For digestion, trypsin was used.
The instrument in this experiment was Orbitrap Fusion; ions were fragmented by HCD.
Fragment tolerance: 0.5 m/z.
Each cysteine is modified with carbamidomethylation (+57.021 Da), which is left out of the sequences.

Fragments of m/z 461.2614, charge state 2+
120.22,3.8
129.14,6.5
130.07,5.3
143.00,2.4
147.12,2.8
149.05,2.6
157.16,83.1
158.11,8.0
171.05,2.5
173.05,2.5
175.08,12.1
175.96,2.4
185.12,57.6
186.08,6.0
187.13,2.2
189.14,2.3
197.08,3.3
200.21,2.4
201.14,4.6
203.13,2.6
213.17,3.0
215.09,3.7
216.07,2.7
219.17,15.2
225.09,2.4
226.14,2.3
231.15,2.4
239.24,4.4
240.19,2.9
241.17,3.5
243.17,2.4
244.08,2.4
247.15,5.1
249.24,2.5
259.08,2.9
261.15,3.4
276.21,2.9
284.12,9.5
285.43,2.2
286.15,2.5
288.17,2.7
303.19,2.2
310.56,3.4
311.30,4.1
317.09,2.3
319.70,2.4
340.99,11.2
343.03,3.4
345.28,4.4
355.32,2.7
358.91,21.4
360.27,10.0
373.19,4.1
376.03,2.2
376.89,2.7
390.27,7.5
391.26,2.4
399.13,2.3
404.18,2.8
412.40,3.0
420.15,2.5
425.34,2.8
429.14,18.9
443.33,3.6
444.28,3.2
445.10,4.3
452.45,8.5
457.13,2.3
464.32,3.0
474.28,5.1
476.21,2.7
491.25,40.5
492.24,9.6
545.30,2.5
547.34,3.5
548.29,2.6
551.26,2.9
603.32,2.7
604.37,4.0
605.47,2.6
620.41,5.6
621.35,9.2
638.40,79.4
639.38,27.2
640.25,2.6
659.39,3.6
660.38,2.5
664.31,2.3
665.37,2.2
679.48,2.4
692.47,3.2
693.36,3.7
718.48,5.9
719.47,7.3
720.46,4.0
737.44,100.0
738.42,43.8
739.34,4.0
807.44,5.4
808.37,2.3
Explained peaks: 737.44 y6, 157.16 a2, 638.40 y5, 185.12 b2, 738.42 y6+i, 491.25 y4, 639.38 y5+i, 175.08 y1, 360.27 y6-H2O²⁺, 492.24 y4+i, 284.12 b3, 621.35 y5-NH3, 452.45 parent-H2O²⁺, 390.27 y3, 276.21 y2, 391.26 y3+i
Shortlist:
* AIVFTNTR (99%)
Modified residues: none | Error: +0.3 ppm | Bond coverage: 6 of 7 | Residues the ladder does not order: A1-I2